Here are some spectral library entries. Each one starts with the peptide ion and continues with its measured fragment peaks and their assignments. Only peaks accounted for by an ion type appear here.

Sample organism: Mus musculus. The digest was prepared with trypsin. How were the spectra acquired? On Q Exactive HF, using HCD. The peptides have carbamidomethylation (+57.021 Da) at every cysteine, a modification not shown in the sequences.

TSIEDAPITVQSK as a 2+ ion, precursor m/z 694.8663
101.071 491 immonium Q
129.102 999 y1-18
161.091 532 a2
171.076 290 b2-18
189.086 741 b2
216.134 145 y2-18
234.144 169 y2
284.160 447 b3-18
294.180 636 internal PIT-18
312.191 648 internal PIT
329.180 135 internal TVQ
344.192 306 y3-18
345.176 489 y3-17
362.202 588 y3
461.268 401 y4
562.318 645 y5
772.460 696 y7
843.489 300 y8
Estimated confidence: 99%